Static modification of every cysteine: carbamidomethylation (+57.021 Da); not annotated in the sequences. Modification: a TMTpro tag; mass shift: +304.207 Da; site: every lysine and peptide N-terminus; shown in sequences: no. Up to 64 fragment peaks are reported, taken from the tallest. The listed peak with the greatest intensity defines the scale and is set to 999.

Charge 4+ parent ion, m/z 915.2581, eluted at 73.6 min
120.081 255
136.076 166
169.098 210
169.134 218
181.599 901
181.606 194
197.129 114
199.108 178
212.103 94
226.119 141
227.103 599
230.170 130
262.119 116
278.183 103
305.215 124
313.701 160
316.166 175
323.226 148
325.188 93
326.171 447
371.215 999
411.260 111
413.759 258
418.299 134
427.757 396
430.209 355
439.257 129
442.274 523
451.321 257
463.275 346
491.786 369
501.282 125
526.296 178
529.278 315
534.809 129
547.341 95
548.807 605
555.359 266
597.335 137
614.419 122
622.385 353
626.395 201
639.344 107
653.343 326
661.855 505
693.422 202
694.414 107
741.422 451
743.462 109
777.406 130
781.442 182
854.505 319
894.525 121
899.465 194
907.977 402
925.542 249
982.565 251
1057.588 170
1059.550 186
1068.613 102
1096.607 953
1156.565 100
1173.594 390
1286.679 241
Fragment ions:
y1 +K: 451.321
y3 +GN: 622.385
y4 +A: 693.422
y8: 1059.550
y9 +N: 1173.594
y10 +I: 1286.679
y15(2+): 907.977
b1 +H: 442.274
b2 +I: 555.359
b2(2+): 278.183
b3 +A: 626.395
b3(2+): 313.701
b4 +D: 741.422
b4(2+): 371.215
b5 +L: 854.505
b5(2+): 427.757
b6 +A: 925.542
b6(2+): 463.275
b7 +G: 982.565
b7(2+): 491.786
b8 +N: 1096.607
b8(2+): 548.807
b9(2+) +P: 597.335
b10(2+) +E: 661.855
y9-NH3: 1156.565
y15-NH3(2+): 899.465
b10-NH3(2+): 653.343
a8: 1068.613
internal PA: 169.098
internal PV-CO: 169.134
internal PV: 197.129
internal PE-CO: 199.108
internal NP: 212.103
internal PE: 227.103
internal FN: 262.119
internal PAF: 316.166
internal PEV: 326.171
internal PAFN: 430.209
internal PEVI: 439.257
internal PAFNV: 529.278
Imm-F: 120.081
cleaved tag: 305.215
Ranked matches:
* HIADLAGNPEVILPVPAFNVINGGS(+27.99)HAGNK	probable
Mods: formylation on S25; Calculated mass: 3656.9924 Da; Precursor error: +3.0 ppm; Cleavages seen: 17 of 29; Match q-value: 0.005; Residues the ladder does not order: V11-V15, P16-V20, G23-H26, G28-N29

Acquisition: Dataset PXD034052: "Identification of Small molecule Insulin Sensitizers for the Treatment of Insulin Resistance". Organism(s): Mus musculus. Experimental condition: multiplex: pooled TMTpro-16plex channels of mixed experimental conditions. The protease here was trypsin. MS instrument: Orbitrap Eclipse | fragmentation: HCD.